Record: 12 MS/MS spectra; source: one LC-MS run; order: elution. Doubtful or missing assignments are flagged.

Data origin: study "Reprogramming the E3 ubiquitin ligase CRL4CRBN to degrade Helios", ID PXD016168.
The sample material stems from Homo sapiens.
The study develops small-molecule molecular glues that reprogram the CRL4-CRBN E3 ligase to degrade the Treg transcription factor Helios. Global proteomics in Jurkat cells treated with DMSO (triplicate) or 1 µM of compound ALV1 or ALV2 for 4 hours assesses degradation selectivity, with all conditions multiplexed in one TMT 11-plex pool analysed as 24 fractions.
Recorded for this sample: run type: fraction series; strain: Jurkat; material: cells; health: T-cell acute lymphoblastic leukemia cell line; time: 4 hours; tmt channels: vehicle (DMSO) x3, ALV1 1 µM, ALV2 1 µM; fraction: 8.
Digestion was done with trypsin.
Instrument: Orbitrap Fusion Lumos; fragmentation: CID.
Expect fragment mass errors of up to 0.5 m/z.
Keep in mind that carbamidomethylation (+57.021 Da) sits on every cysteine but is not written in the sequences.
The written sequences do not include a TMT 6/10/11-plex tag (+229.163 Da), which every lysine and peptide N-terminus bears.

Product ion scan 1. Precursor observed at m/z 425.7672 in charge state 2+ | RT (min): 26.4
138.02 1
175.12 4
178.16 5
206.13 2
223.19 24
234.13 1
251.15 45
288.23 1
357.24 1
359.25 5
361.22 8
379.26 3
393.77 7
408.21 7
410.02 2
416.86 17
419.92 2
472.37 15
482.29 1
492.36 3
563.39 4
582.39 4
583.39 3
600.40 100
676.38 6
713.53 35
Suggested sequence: no peptide assigned

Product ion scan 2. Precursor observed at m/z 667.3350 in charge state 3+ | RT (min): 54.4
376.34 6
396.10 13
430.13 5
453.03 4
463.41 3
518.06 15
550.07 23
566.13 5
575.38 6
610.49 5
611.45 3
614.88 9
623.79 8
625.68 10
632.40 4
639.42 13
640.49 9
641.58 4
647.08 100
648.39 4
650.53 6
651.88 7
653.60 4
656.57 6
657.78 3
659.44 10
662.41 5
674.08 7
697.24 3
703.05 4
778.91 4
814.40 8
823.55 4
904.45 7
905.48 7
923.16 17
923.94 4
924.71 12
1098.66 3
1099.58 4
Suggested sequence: no reliable match

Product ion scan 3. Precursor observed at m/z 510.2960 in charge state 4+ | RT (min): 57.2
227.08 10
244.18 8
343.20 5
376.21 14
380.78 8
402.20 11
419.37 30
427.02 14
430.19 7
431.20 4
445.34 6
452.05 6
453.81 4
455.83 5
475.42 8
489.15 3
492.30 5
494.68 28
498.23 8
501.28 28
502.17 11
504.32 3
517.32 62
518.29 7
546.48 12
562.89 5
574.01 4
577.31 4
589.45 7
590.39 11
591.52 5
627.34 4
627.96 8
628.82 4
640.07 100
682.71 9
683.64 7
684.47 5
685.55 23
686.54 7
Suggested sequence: no reliable match

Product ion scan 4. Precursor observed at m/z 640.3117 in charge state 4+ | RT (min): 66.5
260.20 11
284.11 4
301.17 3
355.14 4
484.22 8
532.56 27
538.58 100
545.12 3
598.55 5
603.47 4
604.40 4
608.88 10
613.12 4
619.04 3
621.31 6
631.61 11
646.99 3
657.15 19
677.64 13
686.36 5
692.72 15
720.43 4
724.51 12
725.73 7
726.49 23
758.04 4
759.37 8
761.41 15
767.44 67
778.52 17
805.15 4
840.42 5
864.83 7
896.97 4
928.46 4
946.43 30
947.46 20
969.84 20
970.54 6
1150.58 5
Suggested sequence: unassigned

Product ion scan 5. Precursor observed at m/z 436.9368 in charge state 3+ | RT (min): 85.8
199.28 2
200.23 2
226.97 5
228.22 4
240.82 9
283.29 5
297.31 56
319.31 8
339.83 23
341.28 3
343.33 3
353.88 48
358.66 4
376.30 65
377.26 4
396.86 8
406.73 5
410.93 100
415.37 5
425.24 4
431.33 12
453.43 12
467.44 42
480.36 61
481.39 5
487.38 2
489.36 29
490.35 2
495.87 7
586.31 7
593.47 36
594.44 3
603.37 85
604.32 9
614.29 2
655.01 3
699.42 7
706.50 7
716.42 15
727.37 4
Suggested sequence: TFDLLNK (prob. 0.65); or FSELARK (prob. 0.10); or anything else (prob. 0.25)
Another sequence also explains some of the peaks.
Labelled peaks (best match): 297.31 -> b3^2, 353.88 -> b4^2, 376.30 -> y1, 377.26 -> y1 iso1, 431.33 -> precursor-18^3, 467.44 -> b6^2, 593.47 -> b3, 594.44 -> b3 iso1, 603.37 -> y3, 604.32 -> y3 iso1, 706.50 -> b4, 716.42 -> y4

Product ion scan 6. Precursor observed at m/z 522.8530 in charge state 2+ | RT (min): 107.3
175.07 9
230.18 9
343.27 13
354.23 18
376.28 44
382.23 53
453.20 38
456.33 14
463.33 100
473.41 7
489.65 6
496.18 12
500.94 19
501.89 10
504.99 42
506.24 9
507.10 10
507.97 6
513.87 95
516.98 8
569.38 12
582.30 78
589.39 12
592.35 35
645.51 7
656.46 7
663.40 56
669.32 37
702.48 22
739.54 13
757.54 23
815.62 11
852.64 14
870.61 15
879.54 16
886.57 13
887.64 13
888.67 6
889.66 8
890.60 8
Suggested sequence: LILSTIR (prob. 0.75); or LLLSTLR (prob. 0.15)
Mass alone cannot separate the I and L versions.
Labelled peaks (best match): 175.07 -> y1, 343.27 -> b1, 456.33 -> b2, 513.87 -> precursor-18^2, 569.38 -> b3, 589.39 -> y5, 656.46 -> b4, 702.48 -> y6, 739.54 -> b5-18, 757.54 -> b5, 852.64 -> b6-18, 870.61 -> b6

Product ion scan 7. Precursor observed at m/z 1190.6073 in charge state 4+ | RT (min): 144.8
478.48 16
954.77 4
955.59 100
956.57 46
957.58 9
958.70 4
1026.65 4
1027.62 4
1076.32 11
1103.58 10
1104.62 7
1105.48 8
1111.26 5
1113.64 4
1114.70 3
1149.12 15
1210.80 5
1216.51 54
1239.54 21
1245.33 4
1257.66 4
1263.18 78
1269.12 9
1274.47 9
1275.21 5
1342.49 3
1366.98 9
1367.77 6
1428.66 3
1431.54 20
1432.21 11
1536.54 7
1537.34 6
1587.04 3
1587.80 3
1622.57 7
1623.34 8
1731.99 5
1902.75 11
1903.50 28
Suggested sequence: unidentified

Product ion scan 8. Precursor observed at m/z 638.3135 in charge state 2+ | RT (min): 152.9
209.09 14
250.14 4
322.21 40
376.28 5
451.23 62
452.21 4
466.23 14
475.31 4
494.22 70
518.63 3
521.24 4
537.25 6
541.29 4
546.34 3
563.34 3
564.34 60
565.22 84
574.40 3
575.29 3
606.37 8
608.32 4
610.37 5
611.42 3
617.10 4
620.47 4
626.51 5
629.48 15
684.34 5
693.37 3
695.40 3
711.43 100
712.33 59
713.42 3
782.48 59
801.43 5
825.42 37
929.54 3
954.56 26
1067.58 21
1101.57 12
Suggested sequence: no reliable match

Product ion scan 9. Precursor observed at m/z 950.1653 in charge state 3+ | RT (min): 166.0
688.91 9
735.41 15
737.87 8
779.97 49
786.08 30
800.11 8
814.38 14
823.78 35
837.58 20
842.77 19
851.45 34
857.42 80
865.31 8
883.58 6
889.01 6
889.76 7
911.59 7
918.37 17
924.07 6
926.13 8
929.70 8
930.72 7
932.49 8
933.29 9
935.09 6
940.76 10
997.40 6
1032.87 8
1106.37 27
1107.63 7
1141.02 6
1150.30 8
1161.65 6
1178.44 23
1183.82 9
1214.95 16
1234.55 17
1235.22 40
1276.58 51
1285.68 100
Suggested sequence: no confident match

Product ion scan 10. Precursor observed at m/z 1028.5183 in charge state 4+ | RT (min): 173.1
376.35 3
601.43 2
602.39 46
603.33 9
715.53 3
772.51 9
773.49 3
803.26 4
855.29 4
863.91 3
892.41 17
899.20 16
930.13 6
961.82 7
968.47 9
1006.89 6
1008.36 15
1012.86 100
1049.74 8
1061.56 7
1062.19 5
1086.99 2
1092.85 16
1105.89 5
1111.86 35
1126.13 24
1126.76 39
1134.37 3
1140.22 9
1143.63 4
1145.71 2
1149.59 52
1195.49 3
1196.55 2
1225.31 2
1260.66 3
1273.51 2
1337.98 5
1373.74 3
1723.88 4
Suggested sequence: CSEGSFLLTTFPRPVTVEPM[Oxidation]DQLDDEEGLPEK (prob. 0.90)
Modified residues: oxidation on M20 | Precursor mass error: +5.4 ppm | Organism: Homo sapiens
Labelled peaks: 376.35 -> y1, 602.39 -> y3, 603.33 -> y3 iso1, 715.53 -> y4, 772.51 -> y5, 773.49 -> y5 iso1, 961.82 -> b15^2, 1061.56 -> b17^2, 1126.13 -> b18^2, 1145.71 -> y8, 1260.66 -> y9, 1373.74 -> y10

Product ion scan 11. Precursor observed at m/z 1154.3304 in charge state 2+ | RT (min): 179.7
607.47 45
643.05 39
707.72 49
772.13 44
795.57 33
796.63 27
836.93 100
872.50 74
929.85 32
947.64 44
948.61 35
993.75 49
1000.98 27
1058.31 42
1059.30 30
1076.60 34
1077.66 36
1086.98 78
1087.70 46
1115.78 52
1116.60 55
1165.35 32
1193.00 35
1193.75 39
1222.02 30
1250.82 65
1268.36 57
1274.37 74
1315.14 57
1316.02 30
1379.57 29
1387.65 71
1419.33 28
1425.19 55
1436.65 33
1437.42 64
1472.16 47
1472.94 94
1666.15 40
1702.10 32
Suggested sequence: no peptide assigned

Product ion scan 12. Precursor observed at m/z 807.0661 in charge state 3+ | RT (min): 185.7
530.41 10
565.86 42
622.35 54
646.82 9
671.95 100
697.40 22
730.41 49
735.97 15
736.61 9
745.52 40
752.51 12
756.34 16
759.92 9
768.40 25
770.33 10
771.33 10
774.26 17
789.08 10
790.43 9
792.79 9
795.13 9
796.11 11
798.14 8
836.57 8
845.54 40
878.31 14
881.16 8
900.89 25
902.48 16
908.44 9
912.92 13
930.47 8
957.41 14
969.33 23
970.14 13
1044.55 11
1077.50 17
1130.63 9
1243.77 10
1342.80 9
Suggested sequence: not identified